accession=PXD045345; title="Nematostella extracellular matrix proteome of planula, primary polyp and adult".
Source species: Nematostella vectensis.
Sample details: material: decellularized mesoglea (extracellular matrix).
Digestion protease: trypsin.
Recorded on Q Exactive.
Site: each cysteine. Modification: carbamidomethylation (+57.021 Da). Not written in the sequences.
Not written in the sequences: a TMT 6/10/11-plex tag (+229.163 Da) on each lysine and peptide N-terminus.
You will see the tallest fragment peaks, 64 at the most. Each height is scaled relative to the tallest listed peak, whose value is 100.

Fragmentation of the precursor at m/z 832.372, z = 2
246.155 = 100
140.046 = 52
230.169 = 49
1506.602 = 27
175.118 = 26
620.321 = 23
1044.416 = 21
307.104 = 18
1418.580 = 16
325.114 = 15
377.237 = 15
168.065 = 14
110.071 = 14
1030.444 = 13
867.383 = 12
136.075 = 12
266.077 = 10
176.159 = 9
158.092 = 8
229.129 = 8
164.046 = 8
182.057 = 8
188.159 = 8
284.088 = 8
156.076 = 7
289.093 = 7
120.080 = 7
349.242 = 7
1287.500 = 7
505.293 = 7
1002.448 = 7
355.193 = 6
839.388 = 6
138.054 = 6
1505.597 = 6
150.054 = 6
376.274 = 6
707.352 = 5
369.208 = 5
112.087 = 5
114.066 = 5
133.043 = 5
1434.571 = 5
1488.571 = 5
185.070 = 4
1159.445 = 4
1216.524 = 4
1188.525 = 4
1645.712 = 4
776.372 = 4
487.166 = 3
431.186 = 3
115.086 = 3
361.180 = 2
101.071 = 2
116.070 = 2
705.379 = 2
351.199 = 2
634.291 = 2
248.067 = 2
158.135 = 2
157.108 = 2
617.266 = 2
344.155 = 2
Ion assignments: y1 +R (175.118); y2 +A (246.155); y3 +D (361.180); y5 +WS (634.291); y8 +SCY (1044.416); y9 +D (1159.445); y10 +Q (1287.500); b1 +F (377.237); b2 +Q (505.293); b3 +D (620.321); b4 +S (707.352); b5 +C (867.383); b6 +Y (1030.444); b7 +W (1216.524); b9 +SD (1418.580); y1-H2O (157.108); y1-NH3 (158.092); y2-NH3 (229.129); y3-NH3 (344.155); y4-NH3 (431.186); y5-NH3 (617.266); a1 (349.242); a5 (839.388); a6 (1002.448); a7 (1188.525); int. SC (248.067); imm(Q) (101.071); imm(R-NH3) (112.087); imm(F) (120.080); imm(C(cam)) (133.043); imm(Y) (136.075); tag ion (230.169)
Top hit: FQDSCYWSDAR
Reliability: 0.99
Could also be: none close
Calculated monoisotopic mass: 1662.7299 Da; Explained intensity: 58%; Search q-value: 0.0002; Neutral mass: 1662.729 Da; Stretches of unproven order: none